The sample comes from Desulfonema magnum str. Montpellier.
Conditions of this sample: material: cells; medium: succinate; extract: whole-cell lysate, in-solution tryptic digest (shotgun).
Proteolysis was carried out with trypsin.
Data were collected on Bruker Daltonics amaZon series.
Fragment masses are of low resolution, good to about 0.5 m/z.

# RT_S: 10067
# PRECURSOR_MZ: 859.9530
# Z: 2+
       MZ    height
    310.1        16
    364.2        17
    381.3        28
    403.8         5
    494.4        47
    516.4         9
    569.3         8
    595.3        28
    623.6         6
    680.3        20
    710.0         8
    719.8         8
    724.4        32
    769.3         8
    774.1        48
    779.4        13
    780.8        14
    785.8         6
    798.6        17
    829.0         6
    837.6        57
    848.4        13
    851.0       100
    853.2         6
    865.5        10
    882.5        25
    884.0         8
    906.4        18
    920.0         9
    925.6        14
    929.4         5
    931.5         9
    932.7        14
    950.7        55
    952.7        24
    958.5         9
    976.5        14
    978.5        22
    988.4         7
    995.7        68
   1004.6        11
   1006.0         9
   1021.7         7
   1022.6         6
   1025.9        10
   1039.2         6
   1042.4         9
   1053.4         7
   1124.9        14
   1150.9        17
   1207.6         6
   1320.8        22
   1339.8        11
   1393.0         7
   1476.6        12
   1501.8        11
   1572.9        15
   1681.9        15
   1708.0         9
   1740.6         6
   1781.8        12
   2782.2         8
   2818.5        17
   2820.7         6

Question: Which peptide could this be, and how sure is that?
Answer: ATPEAVEALIETIAYK (confidence 0.99)

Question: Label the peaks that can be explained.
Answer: 310.1 [y2], 364.2 [y3-NH3], 381.3 [y3 or b4-H2O], 494.4 [y4], 569.3 [b6], 595.3 [y5], 680.3 [b7-H2O], 724.4 [y6], 769.3 [b8], 774.1 [y14++], 837.6 [y7], 851.0 [p-H2O++], 865.5 [b9-NH3], 882.5 [b9], 950.7 [y8], 995.7 [b10], 1004.6 [y9-NH3], 1021.7 [y9], 1124.9 [b11], 1150.9 [y10], 1207.6 [b12-H2O], 1320.8 [y12], 1572.9 [b15]